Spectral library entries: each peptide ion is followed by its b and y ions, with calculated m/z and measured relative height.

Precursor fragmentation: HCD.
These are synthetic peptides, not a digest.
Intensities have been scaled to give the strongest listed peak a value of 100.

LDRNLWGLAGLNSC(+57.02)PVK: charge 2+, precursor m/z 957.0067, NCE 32
147.113   38 y1
229.118   2 b2
246.181   11 y2
343.234   100 y3
385.219   8 b3
484.769   2 b8²⁺
499.262   10 b4
503.265   19 y4
520.288   3 b9²⁺
548.799   8 b10²⁺
590.297   19 y5
605.341   4 b11²⁺
612.346   14 b5
662.362   5 b12²⁺
704.340   17 y6
705.878   11 b13²⁺
785.893   3 b14²⁺
798.426   33 b6
817.424   5 y7
834.420   6 b15²⁺
842.951   43 y15²⁺
855.447   13 b7
874.445   20 y8
883.954   2 b16²⁺
900.465   4 y16²⁺
945.482   19 y9
968.531   33 b8
1039.568   33 b9
1058.566   4 y10
1096.590   25 b10
1115.588   19 y11
1209.674   24 b11
1301.667   11 y12
1323.717   20 b12
1410.749   18 b13
1414.751   4 y13
1528.794   5 y14
1570.779   40 b14
1766.901   6 b16

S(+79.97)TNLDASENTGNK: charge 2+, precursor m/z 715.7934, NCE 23
147.113   5 y1
261.156   5 y2
269.053   7 b2
318.177   13 y3
383.096   22 b3
419.225   11 y4
496.180   28 b4
524.749   1 y10²⁺
533.268   15 y5
581.770   14 y11²⁺
611.207   11 b5
632.294   1 y12²⁺
662.310   18 y6
682.244   7 b6
749.342   55 y7
769.276   2 b7
820.380   55 y8
935.406   100 y9
1012.362   2 b9
1048.491   40 y10
1113.410   2 b10
1162.533   8 y11
1284.474   2 b12

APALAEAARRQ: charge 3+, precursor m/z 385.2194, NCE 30
147.076   7 y1
169.097   15 b2
240.134   2 b3
301.180   7 y5²⁺
353.218   1 b4
365.701   2 y6²⁺
401.220   13 y7²⁺
457.762   40 y8²⁺
493.281   100 y9²⁺
541.807   19 y10²⁺

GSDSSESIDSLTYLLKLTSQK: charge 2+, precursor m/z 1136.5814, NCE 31
147.113   17 y1
275.171   17 y2
347.120   22 b4
362.203   39 y3
434.152   11 b5
463.251   53 y4
563.194   25 b6
576.335   64 y5
650.226   25 b7
704.430   89 y6
763.310   14 b8
817.514   53 y7
855.488   28 y15²⁺
878.337   17 b9
930.598   28 y8
1007.041   22 y18²⁺
1093.662   33 y9
1194.709   75 y10
1307.793   22 y11
1394.825   64 y12
1509.852   100 y13
1622.936   31 y14
1709.968   36 y15

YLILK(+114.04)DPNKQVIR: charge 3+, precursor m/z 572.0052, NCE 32
175.119   8 y1
277.155   35 b2
288.203   3 y2
387.271   5 y3
390.239   4 b3
427.764   17 y7²⁺
485.277   4 y8²⁺
515.330   7 y4
606.346   46 y9²⁺
643.425   5 y5
662.888   79 y10²⁺
719.430   100 y11²⁺
757.468   4 y6
775.972   18 y12²⁺
854.521   55 y7
969.548   26 y8
1211.686   7 y9
1324.770   2 y10

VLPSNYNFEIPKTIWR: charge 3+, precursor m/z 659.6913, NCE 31
175.119   12 y1
213.160   24 b2
361.198   8 y2
400.742   34 y6²⁺
457.285   4 y7²⁺
474.282   4 y3
575.330   18 y4
652.362   4 y10²⁺
703.425   4 y5
733.893   12 y11²⁺
790.915   25 y12²⁺
800.478   100 y6
834.431   53 y13²⁺
882.957   53 y14²⁺
913.562   19 y7
1042.604   15 y8
1189.673   14 y9
1303.716   13 y10

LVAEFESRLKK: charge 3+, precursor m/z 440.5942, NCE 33
147.113   52 y1
213.160   36 b2
275.208   10 y2
284.197   2 b3
316.216   6 y5²⁺
380.737   4 y6²⁺
388.292   4 y3
454.272   54 y7²⁺
518.793   32 y8²⁺
544.393   6 y4
554.311   100 y9²⁺
603.846   19 y10²⁺
631.425   55 y5
760.468   56 y6
907.536   87 y7
932.484   2 b8
1036.579   19 y8
1107.616   7 y9

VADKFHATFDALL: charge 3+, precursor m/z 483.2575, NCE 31
132.102   95 y1
171.113   30 b2
245.186   10 y2
286.140   8 b3
349.685   1 b6²⁺
385.203   4 b7²⁺
414.235   1 b4
435.727   10 b8²⁺
509.261   7 b9²⁺
561.303   3 b5
566.775   100 b10²⁺
602.293   41 b11²⁺
658.835   2 b12²⁺
698.362   6 b6
769.399   5 b7
870.447   4 b8
887.462   1 y8
1017.515   2 b9
1132.542   5 b10
1203.579   12 b11

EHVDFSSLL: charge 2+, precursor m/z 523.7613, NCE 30
132.102   100 y1
245.186   44 y2
267.109   25 b2
366.177   25 b3
481.204   27 b4
628.273   48 b5
715.305   19 b6
802.337   90 b7
915.421   46 b8

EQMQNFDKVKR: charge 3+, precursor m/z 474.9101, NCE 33
175.119   31 y1
258.108   9 b2
265.692   14 y4²⁺
303.214   18 y2
323.206   11 y5²⁺
396.740   26 y6²⁺
402.282   22 y3
453.761   69 y7²⁺
517.791   44 y8²⁺
530.377   25 y4
583.311   100 y9²⁺
645.404   26 y5
647.340   2 y10²⁺
792.473   14 y6
906.516   26 y7
1034.574   2 y8

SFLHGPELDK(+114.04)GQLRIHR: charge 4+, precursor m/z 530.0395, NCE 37
175.119   67 y1
235.108   30 b2
243.129   3 b4²⁺
312.178   11 y2
411.756   6 y6²⁺
425.262   10 y3
440.267   87 y7²⁺
485.251   15 b4
525.962   8 y12³⁺
542.272   22 b5
561.336   99 y8²⁺
590.655   46 y14³⁺
618.850   89 y9²⁺
675.392   43 y10²⁺
739.913   17 y11²⁺
768.367   37 b7
788.439   55 y12²⁺
816.950   100 y13²⁺
881.452   5 b8
885.480   5 y14²⁺
996.479   4 b9

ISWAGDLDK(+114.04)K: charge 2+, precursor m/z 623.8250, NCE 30
147.113   5 y1
201.123   14 b2
387.203   9 b3
389.251   35 y2
395.209   1 y6²⁺
458.240   6 b4
504.278   12 y3
515.261   20 b5
523.767   21 y8²⁺
567.283   10 y9²⁺
617.362   17 y4
630.288   2 b6
732.389   14 y5
789.410   100 y6
860.447   92 y7
1046.526   30 y8
1133.559   30 y9